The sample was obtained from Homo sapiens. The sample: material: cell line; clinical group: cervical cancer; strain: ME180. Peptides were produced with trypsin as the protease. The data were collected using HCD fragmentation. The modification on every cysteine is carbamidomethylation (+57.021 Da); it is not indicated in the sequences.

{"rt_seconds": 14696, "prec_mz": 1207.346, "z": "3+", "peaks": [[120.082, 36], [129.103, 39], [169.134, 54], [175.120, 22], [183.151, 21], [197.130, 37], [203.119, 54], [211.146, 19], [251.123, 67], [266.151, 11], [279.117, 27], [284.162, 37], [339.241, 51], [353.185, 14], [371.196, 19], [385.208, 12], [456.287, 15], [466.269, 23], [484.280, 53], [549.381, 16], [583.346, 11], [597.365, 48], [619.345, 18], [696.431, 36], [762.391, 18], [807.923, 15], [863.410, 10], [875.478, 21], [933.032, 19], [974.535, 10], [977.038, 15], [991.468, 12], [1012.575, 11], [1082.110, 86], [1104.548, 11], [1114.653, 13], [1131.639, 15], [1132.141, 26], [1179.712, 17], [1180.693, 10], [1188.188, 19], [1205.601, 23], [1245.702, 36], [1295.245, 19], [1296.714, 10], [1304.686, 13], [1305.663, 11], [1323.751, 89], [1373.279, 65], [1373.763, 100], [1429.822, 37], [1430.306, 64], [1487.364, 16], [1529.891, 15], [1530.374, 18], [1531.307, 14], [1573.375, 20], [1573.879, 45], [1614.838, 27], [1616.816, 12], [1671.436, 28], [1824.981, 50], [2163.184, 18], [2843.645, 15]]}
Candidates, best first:
1) FMPVSSLIVGVDLVPIKPLPNVVTLQQ[Deamidated]DITTER (prob. 90%)
2) FMPVSSLIVGVDLVPIKPLPNVVTLQ[Deamidated]QDITTER (prob. 10%)
The peaks do not settle the modification site.
PTMs: deamidation on Q27
Formula: C165H275N39O49S
Calculated monoisotopic mass: 3618.9947 Da
Matched intensity: 71%
Bonds covered: 21 of 32
Protein: pre-rRNA 2'-O-ribose RNA methyltransferase FTSJ3 (FTSJ3, Q8IY81)
Position in protein: 65-97
Precursor neutral mass: 3619.016 Da
Order not shown by the fragments: F1-M2, P3-V4, S6-L7, P15-I16, P18-L19, P20-V22, Q27-D28, I29-E32
Peak assignments, assuming the first:
- 120.082: immonium F
- 169.134: internal PV-28
- 175.120: y1
- 183.151: internal PI-28
- 197.130: internal PV
- 211.146: internal PI
- 251.123: a2
- 266.151: internal PVS-18
- 279.117: b2
- 284.162: internal PVS
- 339.241: internal PIK
- 371.196: internal LQQ[Deamidated]
- 385.208: internal GVDL
- 484.280: internal PVSSL
- 549.381: internal PIKPL
- 597.365: internal PVSSLI
- 619.345: y5
- 762.391: b7
- 807.923: y14^2
- 863.410: y7
- 875.478: b8
- 974.535: b9
- 977.038: y17^2
- 991.468: y8
- 1082.110: y19^2
- 1104.548: y9
- 1131.639: y20^2
- 1132.141: y20^2 13C
- 1188.188: y21^2
- 1205.601: y10
- 1245.702: y22^2
- 1295.245: y23^2
- 1304.686: y11
- 1323.751: y24^2
- 1373.279: y25^2
- 1429.822: y26^2
- 1529.891: y28^2
- 1573.375: y29^2
- 1573.879: y29^2 13C
- 1614.838: y14
- 1671.436: y31^2
- 1824.981: y16
- 2163.184: y19